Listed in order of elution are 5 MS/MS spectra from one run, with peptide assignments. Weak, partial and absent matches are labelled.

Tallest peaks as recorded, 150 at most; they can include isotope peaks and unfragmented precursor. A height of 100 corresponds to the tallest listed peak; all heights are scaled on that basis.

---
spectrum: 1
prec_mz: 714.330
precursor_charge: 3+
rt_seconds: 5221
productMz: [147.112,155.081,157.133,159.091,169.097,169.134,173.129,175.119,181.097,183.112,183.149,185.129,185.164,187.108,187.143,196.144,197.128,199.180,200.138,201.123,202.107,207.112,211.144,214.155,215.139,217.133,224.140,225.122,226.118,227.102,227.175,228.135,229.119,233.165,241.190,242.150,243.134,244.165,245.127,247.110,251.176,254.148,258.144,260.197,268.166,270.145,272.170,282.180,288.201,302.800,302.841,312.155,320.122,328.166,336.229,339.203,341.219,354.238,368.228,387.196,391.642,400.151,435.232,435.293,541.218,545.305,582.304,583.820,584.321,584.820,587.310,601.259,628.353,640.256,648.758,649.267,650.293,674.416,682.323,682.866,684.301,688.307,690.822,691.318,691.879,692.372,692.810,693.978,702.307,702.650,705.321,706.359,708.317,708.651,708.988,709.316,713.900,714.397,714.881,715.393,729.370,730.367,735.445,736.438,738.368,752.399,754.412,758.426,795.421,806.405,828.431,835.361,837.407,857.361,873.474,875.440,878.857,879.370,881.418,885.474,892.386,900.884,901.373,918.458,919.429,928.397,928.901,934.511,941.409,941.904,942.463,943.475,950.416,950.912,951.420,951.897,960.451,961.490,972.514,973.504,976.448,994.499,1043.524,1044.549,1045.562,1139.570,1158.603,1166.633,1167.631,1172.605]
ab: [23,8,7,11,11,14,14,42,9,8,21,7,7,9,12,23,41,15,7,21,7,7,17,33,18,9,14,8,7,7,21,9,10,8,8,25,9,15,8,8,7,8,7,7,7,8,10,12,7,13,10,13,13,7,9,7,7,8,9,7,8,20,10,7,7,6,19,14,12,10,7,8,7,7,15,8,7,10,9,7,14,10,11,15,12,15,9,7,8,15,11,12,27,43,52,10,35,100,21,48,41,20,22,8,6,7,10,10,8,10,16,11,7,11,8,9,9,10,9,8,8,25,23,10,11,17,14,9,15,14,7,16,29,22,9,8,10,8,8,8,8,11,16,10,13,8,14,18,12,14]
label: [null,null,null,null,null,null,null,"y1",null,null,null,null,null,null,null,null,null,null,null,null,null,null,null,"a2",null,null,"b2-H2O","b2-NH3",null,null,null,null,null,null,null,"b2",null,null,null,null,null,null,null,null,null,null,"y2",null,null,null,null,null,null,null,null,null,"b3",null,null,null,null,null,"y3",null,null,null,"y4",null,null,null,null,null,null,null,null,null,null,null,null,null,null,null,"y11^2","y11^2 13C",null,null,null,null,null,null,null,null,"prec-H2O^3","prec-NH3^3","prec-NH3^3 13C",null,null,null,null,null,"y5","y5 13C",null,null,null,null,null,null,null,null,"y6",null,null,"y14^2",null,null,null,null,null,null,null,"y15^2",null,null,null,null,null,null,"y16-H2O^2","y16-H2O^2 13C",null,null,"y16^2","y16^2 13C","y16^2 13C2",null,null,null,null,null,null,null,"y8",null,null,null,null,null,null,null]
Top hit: QLVSSMDVAETNVFFYPR, carrying a potassium ion in place of a proton (+37.956 Da) at an undetermined site
Certainty: 90%
Protein match: SEC24 homolog C, COPII coat complex component (Sec24c, G3X972)
Residues: 935-952
Protein's organism: Mus musculus

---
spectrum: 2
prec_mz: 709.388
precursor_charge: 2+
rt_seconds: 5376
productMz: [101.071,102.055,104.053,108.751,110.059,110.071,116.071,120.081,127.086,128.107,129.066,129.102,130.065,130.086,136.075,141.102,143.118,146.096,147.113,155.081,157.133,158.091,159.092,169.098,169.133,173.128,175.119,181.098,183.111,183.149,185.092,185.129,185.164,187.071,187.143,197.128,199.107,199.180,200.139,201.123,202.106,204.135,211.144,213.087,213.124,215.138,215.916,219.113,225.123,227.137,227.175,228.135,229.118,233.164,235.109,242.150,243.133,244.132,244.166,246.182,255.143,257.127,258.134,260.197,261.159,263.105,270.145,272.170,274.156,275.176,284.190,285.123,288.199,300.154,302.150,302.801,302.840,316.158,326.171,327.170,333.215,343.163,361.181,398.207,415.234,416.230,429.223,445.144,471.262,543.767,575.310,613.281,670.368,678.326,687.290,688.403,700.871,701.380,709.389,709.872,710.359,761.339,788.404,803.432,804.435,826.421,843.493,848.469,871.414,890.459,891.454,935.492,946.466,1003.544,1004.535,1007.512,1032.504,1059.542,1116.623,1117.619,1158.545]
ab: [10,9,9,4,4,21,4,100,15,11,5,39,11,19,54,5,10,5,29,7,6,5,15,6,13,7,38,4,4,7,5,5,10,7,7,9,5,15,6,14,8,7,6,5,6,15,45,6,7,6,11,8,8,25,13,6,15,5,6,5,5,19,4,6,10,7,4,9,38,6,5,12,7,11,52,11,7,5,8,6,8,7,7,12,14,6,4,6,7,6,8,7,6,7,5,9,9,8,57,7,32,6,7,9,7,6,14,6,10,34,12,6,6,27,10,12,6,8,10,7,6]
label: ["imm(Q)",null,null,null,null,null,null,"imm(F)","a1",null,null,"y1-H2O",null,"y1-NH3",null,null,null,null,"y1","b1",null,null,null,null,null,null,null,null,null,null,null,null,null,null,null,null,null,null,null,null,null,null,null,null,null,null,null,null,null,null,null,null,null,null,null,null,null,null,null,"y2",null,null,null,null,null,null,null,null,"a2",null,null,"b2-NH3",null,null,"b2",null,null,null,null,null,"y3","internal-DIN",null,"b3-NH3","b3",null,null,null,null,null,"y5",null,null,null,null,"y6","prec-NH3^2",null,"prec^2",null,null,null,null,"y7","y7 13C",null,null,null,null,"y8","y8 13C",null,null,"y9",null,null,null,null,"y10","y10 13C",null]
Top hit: (+26)-QFLLSDINQSVK
Certainty: 85%
Next best: something else 15%
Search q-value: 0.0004
Protein match: Phenylalanine--tRNA ligase, mitochondrial (Fars2, Q99M01)
Residues: 342-353
Protein's organism: Mus musculus

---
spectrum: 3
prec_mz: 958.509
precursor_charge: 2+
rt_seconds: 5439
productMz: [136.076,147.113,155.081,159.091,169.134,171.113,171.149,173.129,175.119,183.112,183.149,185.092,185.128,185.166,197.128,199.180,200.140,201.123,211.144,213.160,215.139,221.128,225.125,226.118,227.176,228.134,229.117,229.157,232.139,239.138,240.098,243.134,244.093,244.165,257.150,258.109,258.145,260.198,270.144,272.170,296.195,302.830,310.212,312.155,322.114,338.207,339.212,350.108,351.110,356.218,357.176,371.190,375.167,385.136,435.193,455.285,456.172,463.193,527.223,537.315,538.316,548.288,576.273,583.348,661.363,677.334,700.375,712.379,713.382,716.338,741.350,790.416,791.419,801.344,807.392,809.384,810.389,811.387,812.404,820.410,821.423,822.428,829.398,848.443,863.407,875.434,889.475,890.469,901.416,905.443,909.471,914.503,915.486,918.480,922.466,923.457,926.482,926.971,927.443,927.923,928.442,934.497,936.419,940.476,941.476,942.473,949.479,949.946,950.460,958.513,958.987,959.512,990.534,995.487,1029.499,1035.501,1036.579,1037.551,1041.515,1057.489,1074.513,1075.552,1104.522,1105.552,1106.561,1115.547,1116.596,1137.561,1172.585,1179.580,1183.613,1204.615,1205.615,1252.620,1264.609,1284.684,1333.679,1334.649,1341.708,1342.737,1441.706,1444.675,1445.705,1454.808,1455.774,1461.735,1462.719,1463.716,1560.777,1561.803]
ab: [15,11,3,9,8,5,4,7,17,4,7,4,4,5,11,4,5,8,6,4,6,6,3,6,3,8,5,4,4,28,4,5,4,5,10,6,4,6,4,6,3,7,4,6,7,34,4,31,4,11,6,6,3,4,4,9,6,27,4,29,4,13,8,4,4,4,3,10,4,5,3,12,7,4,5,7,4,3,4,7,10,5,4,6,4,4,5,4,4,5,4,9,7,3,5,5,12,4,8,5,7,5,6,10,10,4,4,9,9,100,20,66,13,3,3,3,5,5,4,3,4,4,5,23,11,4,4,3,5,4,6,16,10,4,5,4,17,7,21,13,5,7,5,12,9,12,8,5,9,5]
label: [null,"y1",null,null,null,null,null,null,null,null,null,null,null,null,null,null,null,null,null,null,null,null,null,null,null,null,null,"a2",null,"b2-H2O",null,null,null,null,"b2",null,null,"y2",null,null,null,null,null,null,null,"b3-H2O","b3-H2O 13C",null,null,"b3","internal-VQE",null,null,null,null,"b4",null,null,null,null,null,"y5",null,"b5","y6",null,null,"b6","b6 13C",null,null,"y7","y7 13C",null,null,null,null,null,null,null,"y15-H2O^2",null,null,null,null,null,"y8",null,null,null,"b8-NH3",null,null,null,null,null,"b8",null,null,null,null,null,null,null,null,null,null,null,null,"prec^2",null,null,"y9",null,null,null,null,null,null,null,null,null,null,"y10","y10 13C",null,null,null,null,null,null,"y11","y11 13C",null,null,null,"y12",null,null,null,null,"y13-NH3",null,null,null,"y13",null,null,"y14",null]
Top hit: (ac)-ITVVQEVDTVEIC(cam)GALK
Certainty: 60%
Next best: something else 40%

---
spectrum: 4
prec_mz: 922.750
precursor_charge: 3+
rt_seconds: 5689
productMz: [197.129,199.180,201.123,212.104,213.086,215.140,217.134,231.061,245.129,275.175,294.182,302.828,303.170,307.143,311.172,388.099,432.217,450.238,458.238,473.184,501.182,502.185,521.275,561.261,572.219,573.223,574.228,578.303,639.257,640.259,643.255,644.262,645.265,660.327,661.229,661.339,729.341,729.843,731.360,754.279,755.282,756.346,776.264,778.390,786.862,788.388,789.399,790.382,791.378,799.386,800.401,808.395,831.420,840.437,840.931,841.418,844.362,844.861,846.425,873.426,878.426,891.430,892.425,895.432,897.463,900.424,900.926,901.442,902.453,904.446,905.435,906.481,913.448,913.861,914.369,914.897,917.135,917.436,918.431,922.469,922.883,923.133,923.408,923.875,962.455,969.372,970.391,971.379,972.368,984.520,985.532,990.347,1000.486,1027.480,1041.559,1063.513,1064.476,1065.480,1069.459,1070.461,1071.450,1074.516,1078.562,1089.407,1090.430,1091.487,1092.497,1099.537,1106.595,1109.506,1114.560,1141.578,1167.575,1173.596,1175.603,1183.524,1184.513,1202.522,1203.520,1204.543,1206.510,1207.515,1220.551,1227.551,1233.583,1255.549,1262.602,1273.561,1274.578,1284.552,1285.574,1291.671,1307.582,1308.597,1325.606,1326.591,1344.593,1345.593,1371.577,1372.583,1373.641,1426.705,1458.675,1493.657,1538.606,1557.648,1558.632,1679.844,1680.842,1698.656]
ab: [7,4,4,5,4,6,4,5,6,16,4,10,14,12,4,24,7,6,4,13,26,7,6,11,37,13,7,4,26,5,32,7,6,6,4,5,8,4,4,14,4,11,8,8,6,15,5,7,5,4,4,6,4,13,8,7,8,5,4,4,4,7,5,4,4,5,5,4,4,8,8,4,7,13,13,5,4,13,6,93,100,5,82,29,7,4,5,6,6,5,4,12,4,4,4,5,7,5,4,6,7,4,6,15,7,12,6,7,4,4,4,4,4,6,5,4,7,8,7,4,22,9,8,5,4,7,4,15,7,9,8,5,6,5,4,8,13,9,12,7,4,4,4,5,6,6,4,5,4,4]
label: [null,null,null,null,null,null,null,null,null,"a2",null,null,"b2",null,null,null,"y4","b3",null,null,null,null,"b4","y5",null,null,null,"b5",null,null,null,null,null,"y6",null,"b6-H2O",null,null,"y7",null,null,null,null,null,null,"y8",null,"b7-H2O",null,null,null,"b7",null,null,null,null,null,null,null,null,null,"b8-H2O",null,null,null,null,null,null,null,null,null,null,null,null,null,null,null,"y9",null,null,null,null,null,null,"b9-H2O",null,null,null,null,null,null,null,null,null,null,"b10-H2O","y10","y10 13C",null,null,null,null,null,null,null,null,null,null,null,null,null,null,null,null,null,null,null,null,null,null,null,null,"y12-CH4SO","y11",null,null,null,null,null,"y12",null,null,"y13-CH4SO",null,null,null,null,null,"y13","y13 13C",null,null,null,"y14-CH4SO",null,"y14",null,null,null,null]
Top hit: (+26)-IYFAGTETATQWSGYM(ox)EGAVEAGER
Certainty: 85%
Next best: something else 15%
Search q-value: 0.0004
Protein match: Amine oxidase [flavin-containing] A (Maoa, Q64133)
Residues: 430-454
Protein's organism: Mus musculus

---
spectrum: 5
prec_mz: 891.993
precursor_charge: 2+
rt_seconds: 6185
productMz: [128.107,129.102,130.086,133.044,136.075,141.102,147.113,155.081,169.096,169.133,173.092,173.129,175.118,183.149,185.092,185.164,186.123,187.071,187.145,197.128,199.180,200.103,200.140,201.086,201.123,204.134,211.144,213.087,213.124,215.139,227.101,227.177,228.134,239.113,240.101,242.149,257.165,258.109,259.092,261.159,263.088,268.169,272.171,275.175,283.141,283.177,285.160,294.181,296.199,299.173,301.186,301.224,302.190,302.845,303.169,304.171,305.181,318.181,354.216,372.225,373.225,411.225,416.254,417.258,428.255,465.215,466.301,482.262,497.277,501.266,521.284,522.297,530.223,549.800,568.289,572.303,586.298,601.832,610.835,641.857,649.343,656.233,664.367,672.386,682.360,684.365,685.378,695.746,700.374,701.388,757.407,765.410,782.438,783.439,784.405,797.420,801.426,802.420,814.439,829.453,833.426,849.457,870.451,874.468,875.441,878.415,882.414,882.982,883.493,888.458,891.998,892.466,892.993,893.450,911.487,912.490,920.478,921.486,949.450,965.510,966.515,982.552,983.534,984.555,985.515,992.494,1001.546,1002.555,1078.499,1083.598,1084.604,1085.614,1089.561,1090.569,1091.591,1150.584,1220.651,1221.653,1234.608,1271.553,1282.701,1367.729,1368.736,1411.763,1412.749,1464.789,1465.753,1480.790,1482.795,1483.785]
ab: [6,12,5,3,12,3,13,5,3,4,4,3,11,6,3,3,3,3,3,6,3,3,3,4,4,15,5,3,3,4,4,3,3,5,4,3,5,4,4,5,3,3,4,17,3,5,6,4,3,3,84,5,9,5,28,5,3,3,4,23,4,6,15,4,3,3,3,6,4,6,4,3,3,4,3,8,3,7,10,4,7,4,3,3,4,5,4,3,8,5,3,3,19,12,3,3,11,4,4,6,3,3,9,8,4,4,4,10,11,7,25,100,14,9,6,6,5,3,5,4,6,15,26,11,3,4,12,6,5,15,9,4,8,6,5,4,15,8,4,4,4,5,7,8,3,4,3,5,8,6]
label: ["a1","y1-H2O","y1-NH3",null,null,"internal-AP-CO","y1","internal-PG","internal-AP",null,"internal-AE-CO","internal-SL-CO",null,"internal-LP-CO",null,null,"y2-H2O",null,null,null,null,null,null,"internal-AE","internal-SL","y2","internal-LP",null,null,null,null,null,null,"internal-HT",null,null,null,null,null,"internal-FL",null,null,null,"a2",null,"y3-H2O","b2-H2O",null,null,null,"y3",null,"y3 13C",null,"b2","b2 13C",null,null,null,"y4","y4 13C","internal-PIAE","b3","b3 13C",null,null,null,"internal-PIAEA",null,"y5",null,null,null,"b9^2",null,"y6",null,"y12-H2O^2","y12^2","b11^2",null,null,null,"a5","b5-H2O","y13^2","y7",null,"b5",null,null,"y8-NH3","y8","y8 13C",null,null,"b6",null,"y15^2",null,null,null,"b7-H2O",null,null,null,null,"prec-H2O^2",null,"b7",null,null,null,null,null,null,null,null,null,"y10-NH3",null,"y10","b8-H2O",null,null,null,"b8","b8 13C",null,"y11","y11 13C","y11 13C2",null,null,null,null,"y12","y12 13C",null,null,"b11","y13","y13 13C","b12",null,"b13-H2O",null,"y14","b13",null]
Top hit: (ac)-LFLFHTSLPIAEAPGK
Certainty: 85%
Next best: something else 15%
Chemical formula: C86H131N19O22
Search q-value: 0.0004
Protein match: SEC24 homolog C, COPII coat complex component (Sec24c, G3X972)
Residues: 641-656
Protein's organism: Mus musculus

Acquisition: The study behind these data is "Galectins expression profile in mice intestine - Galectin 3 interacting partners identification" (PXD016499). Sampled organism(s): Mus musculus. Experimental condition: strain: C57BL/6; material: jejunum enterocytes. Enzyme used for proteolysis: trypsin. The spectra were recorded with HCD fragmentation.